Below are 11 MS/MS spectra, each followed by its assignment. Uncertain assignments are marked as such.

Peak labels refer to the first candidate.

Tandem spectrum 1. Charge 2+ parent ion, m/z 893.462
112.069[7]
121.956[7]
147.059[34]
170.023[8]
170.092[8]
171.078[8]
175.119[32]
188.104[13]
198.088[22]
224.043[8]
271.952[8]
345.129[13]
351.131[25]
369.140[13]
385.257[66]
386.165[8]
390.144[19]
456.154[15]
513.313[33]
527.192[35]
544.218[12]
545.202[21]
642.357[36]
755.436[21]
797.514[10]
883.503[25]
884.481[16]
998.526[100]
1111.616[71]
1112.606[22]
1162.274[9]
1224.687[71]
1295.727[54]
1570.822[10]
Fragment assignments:
m/z 175.119: y1 +R
m/z 385.257: y3 +PI
m/z 513.313: y4 +Q
m/z 642.357: y5 +E
m/z 755.436: y6 +L
m/z 883.503: y7 +Q
m/z 998.526: y8 +D
m/z 1111.616: y9 +I
m/z 1224.687: y10 +L
m/z 1295.727: y11 +A
m/z 1570.822: y13 +C[+71.0371]T
m/z 390.144: b3 +QSC[+71.0371]
m/z 198.088: b2-H2O
m/z 544.218: b5-H2O
m/z 545.202: b5-NH3
m/z 188.104: a2
Top hit: QSC[+71.0371]TALIDQLEQPIR 0.90

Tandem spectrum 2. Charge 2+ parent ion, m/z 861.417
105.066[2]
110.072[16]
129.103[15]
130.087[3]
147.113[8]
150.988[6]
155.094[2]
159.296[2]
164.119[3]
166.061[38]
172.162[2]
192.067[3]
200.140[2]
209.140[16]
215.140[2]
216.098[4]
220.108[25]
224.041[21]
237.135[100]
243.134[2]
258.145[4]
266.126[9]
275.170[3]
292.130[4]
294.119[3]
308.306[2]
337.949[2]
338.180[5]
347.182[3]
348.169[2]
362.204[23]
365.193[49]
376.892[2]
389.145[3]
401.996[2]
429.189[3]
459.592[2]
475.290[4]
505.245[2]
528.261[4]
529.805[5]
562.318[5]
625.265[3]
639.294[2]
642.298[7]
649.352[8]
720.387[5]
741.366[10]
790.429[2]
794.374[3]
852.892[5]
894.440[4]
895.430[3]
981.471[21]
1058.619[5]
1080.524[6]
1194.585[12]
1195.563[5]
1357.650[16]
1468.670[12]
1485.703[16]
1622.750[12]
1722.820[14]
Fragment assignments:
m/z 147.113: y1 +K
m/z 275.170: y2 +Q
m/z 362.204: y3 +S
m/z 475.290: y4 +I
m/z 562.318: y5 +S
m/z 649.352: y6 +S
m/z 720.387: y7 +A
m/z 894.440: y8 +C[+71.0371]
m/z 981.471: y9 +S
m/z 1080.524: y10 +V
m/z 1194.585: y11 +N
m/z 1357.650: y12 +Y
m/z 1485.703: y13 +Q
m/z 1622.750: y14 +H
m/z 237.135: b2 +VH
m/z 365.193: b3 +Q
m/z 528.261: b4 +Y
m/z 642.298: b5 +N
m/z 741.366: b6 +V
m/z 129.103: y1-H2O
m/z 130.087: y1-NH3
m/z 258.145: y2-NH3
m/z 1468.670: y13-NH3
m/z 347.182: b3-H2O
m/z 348.169: b3-NH3
m/z 625.265: b5-NH3
m/z 209.140: a2
m/z 852.892: parent-NH3^2
m/z 216.098: internal SQ
m/z 266.126: internal HQ
m/z 292.130: internal QY
m/z 429.189: internal HQY
m/z 505.245: internal QYNV
m/z 110.072: imm(H)
Top hit: VHQYNVSC[+71.0371]ASSISQK 0.90

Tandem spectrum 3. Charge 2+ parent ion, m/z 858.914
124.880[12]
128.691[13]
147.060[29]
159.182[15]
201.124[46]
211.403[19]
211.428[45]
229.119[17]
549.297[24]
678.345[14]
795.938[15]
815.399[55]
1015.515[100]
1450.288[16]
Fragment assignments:
m/z 549.297: y5
m/z 678.345: y6 +E
m/z 815.399: y7 +H
m/z 1015.515: y9 +SL
m/z 229.119: b2 +EV
m/z 201.124: a2
Top hit: EVADC[+71.0371]LSLHESTVSR 0.90

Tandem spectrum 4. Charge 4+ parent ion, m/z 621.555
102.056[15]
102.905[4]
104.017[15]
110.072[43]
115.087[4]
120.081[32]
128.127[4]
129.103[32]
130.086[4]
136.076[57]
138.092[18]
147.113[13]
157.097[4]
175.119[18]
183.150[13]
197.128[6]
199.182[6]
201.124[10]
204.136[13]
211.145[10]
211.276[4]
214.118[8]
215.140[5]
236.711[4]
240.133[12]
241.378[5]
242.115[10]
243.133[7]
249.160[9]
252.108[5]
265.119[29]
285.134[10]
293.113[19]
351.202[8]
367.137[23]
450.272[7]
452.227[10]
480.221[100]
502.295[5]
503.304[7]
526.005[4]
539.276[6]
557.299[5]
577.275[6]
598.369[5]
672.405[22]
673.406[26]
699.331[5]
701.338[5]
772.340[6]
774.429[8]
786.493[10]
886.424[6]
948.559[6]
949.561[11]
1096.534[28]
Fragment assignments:
m/z 147.113: y1 +K
m/z 204.136: y2 +G
m/z 351.202: y3 +F
m/z 539.276: y5 +TS
m/z 1096.534: y10
m/z 252.108: b2 +HN
m/z 367.137: b3 +D
m/z 480.221: b4 +L
m/z 577.275: b5 +P
m/z 129.103: y1-H2O
m/z 130.086: y1-NH3
m/z 452.227: a4
m/z 102.056: imm(E)
m/z 110.072: imm(H)
m/z 120.081: imm(F)
Top hit: HNDLPIEGVQFHPESIMTSFGK 0.90

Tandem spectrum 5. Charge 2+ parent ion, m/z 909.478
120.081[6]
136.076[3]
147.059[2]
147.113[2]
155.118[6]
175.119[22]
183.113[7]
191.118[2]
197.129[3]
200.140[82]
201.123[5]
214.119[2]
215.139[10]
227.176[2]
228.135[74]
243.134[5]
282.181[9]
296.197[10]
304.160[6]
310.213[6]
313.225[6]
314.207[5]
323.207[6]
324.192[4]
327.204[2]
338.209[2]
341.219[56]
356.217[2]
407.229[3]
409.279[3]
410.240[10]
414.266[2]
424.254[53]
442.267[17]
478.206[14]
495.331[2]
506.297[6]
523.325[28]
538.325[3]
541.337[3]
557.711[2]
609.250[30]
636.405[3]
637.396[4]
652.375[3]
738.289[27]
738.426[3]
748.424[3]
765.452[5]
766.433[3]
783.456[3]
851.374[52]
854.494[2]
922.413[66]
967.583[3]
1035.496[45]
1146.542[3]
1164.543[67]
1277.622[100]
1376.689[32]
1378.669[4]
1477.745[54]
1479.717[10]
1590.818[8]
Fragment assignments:
m/z 175.119: y1 +R
m/z 304.160: y2 +E
m/z 478.206: y3 +C[+71.0371]
m/z 609.250: y4 +M
m/z 738.289: y5 +E
m/z 851.374: y6 +L
m/z 922.413: y7 +A
m/z 1035.496: y8 +L
m/z 1164.543: y9 +E
m/z 1277.622: y10 +L
m/z 1376.689: y11 +V
m/z 1477.745: y12 +T
m/z 1590.818: y13 +L
m/z 228.135: b2 +NL
m/z 341.219: b3 +L
m/z 442.267: b4 +T
m/z 541.337: b5 +V
m/z 783.456: b7 +LE
m/z 967.583: b9 +LA
m/z 1146.542: y9-H2O
m/z 323.207: b3-H2O
m/z 324.192: b3-NH3
m/z 424.254: b4-H2O
m/z 523.325: b5-H2O
m/z 636.405: b6-H2O
m/z 637.396: b6-NH3
m/z 765.452: b7-H2O
m/z 766.433: b7-NH3
m/z 200.140: a2
m/z 313.225: a3
m/z 183.113: internal TV-H2O
m/z 197.129: internal LT-H2O
m/z 201.123: internal TV
m/z 215.139: internal LT
m/z 227.176: internal LL
m/z 243.134: internal LE
m/z 296.197: internal LTV-H2O
m/z 314.207: internal LTV
m/z 338.209: internal LEL-H2O
m/z 356.217: internal LEL
Top hit: NLLTVLELALEMC[+71.0371]ER 0.90

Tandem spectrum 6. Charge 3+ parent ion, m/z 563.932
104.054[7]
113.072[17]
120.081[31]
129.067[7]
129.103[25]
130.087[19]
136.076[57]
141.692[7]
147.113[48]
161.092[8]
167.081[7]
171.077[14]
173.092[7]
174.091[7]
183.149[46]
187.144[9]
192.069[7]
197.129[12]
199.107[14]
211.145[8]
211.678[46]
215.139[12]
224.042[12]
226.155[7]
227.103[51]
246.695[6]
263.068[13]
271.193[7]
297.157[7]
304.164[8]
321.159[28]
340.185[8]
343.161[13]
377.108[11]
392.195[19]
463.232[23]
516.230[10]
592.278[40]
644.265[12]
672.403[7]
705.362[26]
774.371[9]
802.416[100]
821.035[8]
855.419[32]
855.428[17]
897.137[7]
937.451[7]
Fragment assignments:
m/z 147.113: y1 +K
m/z 321.159: y2 +C[+71.0371]
m/z 392.195: y3 +A
m/z 463.232: y4 +A
m/z 592.278: y5 +E
m/z 705.362: y6 +I
m/z 802.416: y7 +P
m/z 129.067: b2 +AG
m/z 343.161: b4 +VD
m/z 129.103: y1-H2O
m/z 130.087: y1-NH3
m/z 644.265: b7-H2O
m/z 340.185: internal EPI
m/z 104.054: imm(M)
Top hit: AGVDMTSPEPIEAAC[+71.0371]K 0.90

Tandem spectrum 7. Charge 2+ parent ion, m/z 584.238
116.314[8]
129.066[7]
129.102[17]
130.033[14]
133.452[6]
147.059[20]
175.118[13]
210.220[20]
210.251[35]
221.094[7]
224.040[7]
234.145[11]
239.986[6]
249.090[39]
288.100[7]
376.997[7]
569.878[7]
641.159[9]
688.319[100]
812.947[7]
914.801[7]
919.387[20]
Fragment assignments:
m/z 175.118: y1 +R
m/z 688.319: y6
m/z 919.387: y8 +GC[+71.0371]
m/z 249.090: b2 +M[+15.9949]T
m/z 288.100: b3-H2O
m/z 221.094: a2
Top hit: M[+15.9949]TGC[+71.0371]PNGC[+71.0371]AR 0.90

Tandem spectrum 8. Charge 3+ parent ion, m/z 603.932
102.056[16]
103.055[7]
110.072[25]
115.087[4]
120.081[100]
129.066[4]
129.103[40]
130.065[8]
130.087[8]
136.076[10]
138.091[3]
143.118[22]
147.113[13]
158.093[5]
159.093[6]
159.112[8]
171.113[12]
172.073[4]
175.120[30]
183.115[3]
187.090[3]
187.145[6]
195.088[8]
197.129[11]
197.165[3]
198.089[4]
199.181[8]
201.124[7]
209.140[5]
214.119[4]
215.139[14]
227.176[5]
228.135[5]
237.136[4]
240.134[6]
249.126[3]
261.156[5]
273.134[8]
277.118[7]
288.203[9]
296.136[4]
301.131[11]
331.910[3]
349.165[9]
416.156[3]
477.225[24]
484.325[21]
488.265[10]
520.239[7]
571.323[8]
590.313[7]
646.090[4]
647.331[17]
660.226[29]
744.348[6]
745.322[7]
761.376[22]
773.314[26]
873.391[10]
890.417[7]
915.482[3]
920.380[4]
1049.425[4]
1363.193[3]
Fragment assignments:
m/z 175.120: y1 +R
m/z 349.165: y2 +C[+71.0371]
m/z 477.225: y3 +Q
m/z 590.313: y4 +I
m/z 647.331: y5 +G
m/z 761.376: y6 +N
m/z 890.417: y7 +E
m/z 301.131: b2 +HY
m/z 416.156: b3 +D
m/z 660.226: b5 +ED
m/z 773.314: b6 +I
m/z 920.380: b7 +F
m/z 1049.425: b8 +E
m/z 158.093: y1-NH3
m/z 744.348: y6-NH3
m/z 873.391: y7-NH3
m/z 273.134: a2
m/z 745.322: a6
m/z 143.118: internal GI-CO
m/z 171.113: internal GI
m/z 172.073: internal NG
m/z 249.126: internal FE-CO
m/z 277.118: internal FE
m/z 102.056: imm(E)
m/z 110.072: imm(H)
m/z 120.081: imm(F)
m/z 136.076: imm(Y)
Top hit: HYDEDIFENGIQC[+71.0371]R 0.90

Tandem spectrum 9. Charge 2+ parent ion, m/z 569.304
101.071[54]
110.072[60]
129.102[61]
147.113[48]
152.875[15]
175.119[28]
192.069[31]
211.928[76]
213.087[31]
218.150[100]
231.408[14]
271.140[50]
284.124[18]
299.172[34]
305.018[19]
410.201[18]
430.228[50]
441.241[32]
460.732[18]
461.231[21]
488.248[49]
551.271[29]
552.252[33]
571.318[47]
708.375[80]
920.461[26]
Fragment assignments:
m/z 147.113: y1 +K
m/z 218.150: y2 +A
m/z 430.228: y4 +PD
m/z 571.318: b5
m/z 708.375: b6 +H
m/z 920.461: b8 +PD
m/z 460.732: b8^2
m/z 129.102: y1-H2O
m/z 213.087: internal PD
m/z 284.124: internal PDA
m/z 110.072: imm(H)
Top hit: RALTEHPDAK 0.90

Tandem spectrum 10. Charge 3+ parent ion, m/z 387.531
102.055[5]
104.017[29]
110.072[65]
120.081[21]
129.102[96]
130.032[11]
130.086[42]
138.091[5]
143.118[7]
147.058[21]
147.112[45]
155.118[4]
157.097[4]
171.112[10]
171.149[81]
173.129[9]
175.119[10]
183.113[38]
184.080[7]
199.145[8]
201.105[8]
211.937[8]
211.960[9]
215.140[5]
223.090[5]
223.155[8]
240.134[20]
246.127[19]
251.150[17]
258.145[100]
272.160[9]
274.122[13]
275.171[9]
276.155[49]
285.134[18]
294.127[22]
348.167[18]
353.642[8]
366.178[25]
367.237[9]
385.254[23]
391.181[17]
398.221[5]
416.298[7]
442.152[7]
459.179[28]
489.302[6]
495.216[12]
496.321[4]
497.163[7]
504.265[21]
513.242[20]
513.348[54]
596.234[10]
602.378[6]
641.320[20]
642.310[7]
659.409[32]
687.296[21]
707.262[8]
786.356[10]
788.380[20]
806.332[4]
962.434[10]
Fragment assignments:
m/z 147.112: y1 +K
m/z 276.155: y2 +E
m/z 391.181: y3 +D
m/z 504.265: y4 +L
m/z 641.320: y5 +H
m/z 788.380: y6 +F
m/z 962.434: y7 +C[+71.0371]
m/z 199.145: b2 +VV
m/z 129.102: y1-H2O
m/z 130.086: y1-NH3
m/z 258.145: y2-H2O
m/z 171.149: a2
m/z 366.178: internal HLD
m/z 459.179: internal C[+71.0371]FH
m/z 495.216: internal HLDE
m/z 513.242: internal FHLD
m/z 102.055: imm(E)
m/z 110.072: imm(H)
m/z 120.081: imm(F)
Top hit: VVC[+71.0371]FHLDEK 0.90

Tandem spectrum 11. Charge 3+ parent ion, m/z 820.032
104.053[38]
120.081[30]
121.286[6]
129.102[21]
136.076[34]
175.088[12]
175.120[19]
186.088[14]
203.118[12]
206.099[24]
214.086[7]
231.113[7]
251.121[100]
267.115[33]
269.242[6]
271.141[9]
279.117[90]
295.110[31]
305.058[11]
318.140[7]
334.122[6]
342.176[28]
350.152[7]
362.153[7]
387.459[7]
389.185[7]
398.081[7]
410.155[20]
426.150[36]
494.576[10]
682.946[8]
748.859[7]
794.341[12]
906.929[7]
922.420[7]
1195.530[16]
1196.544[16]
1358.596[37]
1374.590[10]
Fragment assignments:
m/z 175.120: y1 +R
m/z 794.341: y7
m/z 1195.530: y11
m/z 1358.596: y12 +Y
m/z 295.110: b2 +M[Oxidation]F
m/z 426.150: b3 +M
m/z 231.113: b2-CH4SO
m/z 362.153: b3-CH4SO
m/z 267.115: a2
m/z 271.141: internal GVN
m/z 342.176: internal GVNA
m/z 350.152: internal FMA
m/z 104.053: imm(M)
m/z 120.081: imm(F)
m/z 136.076: imm(Y)
Top hit: M[Oxidation]FMAYGVNAVYGTDKSESAMNR 0.55 / MFM[Oxidation]AYGVNAVYGTDKSESAMNR 0.35

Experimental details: The sample under study is from Bacillus subtilis subsp. subtilis str. 168. Peptides were produced with trypsin as the protease. Recorded on Q Exactive.